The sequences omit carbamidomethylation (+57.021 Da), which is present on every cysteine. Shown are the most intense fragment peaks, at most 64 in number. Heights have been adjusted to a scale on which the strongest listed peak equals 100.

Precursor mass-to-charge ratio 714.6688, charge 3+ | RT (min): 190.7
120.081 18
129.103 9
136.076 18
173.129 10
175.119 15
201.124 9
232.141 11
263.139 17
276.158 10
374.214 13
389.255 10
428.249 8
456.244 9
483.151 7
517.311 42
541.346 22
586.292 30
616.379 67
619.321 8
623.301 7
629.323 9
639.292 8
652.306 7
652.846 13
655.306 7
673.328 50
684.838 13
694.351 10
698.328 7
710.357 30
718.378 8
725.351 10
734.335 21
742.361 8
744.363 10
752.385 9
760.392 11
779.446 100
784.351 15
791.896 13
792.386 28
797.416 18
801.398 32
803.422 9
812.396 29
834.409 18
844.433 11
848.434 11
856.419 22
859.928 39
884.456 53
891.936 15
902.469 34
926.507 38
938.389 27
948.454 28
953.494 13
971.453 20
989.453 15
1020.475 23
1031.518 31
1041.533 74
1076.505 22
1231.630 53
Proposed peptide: YDPSTGIYGM(ox)DFYVQLTR
Confidence in the match: confident
Runners-up: -
Molecular formula: C97H140N22O31S
Monoisotopic mass: 2140.9776 Da
Share of listed intensity explained: 31%
Backbone bonds with an ion: 9 of 17
Species: Toxoplasma gondii
Order taken from the database: Y1-I7, G9-M10, L16-T17
Peak annotations: 779.446 y6 | 1041.533 y8 | 616.379 y5 | 517.311 y4 | 926.507 y7 | 734.335 b7 | 136.076 Y immonium | 120.081 F immonium | 175.119 y1 | 389.255 y3 | 456.244 int. PSTGI | 623.301 y10(2+)

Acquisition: The study's record names Homo sapiens and Toxoplasma gondii RH. Recorded for this sample: strain: RH AP2XII-1 mAID / AP2XI-2 mAID; material: infected human foreskin fibroblast cells; genotype: AP2XII-1 and AP2XI-2 conditional double knockdown (auxin-inducible degron); treatment: indole-3-acetic acid (AP2 depletion); time: 48 h; medium: DMEM with 10% fetal bovine serum. The peptides result from digestion with trypsin. Spectra were acquired on Q Exactive HF.